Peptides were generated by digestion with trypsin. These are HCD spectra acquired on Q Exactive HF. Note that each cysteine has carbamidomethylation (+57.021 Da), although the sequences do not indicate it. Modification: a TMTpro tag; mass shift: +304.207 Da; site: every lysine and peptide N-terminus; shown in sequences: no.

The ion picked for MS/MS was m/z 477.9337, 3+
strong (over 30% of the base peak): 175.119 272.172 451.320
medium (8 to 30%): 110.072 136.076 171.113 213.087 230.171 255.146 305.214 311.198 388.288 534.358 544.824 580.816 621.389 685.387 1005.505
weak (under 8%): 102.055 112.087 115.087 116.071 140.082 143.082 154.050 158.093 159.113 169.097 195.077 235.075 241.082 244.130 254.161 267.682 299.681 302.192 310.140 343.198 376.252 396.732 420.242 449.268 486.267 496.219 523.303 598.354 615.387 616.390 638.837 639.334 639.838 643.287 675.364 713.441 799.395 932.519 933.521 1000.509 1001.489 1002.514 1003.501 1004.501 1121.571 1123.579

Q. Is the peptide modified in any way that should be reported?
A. No, none.

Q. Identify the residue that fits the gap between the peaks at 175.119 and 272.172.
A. A difference of 97.053 is observed; it matches proline (P), residue mass 97.053.

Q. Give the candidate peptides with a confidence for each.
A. GSPETLRDPR - firm, 98%

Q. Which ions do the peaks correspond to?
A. 102.055 (imm E), 112.087 (imm R-NH3), 158.093 (y1-NH3), 175.119 (y1), 254.161 (y2-H2O), 255.146 (y2-NH3), 272.172 (y2), 305.214 (cleaved tag), 449.268 (b2), 486.267 (TLRD internal), 523.303 (b7^2+), 580.816 (b8^2+), 675.364 (b4)

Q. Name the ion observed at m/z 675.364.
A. The peak at m/z 675.364 is the ion b4, which here means the first 4 residues (GSPE), charge 1+.